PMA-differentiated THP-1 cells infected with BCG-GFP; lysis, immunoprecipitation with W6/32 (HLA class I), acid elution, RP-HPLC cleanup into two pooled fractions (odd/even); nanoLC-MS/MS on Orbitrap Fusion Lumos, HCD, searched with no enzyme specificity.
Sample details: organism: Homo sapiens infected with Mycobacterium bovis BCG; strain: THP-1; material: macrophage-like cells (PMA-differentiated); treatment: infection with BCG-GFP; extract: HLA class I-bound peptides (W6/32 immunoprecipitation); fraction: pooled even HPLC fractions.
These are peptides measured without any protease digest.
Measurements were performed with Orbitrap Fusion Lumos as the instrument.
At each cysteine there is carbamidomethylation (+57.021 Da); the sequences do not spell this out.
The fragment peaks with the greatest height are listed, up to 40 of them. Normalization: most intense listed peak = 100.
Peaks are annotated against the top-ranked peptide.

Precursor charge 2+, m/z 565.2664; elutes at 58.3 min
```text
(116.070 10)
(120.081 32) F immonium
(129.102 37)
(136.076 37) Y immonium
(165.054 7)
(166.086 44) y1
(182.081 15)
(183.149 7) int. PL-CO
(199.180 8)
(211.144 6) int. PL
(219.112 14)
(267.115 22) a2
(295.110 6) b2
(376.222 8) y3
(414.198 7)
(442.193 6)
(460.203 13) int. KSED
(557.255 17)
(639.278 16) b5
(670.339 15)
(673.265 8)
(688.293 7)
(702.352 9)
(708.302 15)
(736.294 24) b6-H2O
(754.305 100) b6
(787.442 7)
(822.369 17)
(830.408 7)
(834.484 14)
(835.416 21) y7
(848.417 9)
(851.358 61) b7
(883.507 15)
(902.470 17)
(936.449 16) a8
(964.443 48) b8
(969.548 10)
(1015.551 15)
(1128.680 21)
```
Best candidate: YMKSEDPLF
Estimated confidence: 0.99
Elemental formula: C52H76N10O16S
Calculated mass: 1128.5161 Da
Precursor mass error: +1.9 ppm
Intensity explained: 60%
Backbone bonds with an ion: 5 of 8
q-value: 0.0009
Measured neutral mass: 1128.518 Da
Residues whose order the peaks leave open: Y1-M2, K3-E5